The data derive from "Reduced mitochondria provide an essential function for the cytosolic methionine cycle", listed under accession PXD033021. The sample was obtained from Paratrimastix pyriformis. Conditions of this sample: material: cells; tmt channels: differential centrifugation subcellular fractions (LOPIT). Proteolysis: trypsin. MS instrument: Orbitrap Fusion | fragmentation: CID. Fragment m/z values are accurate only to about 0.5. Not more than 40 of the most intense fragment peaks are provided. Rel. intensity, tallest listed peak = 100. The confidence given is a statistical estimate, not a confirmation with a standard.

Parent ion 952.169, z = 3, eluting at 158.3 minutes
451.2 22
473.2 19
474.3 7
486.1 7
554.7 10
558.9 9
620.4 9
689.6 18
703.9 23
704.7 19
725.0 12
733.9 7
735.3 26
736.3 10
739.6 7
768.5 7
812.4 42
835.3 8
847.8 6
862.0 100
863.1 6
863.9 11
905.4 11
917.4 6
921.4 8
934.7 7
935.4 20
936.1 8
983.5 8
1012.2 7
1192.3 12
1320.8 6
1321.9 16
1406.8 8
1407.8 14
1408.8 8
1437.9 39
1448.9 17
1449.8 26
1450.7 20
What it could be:
  [TMT6plex]-DGTGFLQC[Carbamidomethyl]VLGAPM[Oxidation]IQSVDFPK[TMT6plex] (90%)
Calculated monoisotopic mass: 2853.4811 Da; Intensity explained: 29%; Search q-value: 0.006; Protein match: asparagine--tRNA ligase (PAPYR_7293, A0ABQ8UDE5); Organism: Paratrimastix pyriformis; Precursor neutral mass: 2853.485 Da; Order not shown by the fragments: D1-C8, V9-L10, P13-Q16, S17-V18, P21-K22
Peaks accounted for:
y2	473.2
y3	620.4
y4	735.3
y6	921.4
y10	1406.8
y10++	703.9
y11++	739.6
b8++	554.7
b10	1320.8
b11++	689.6
b12	1448.9
b12++	725.0
y2 M+1	474.3
y4 M+1	736.3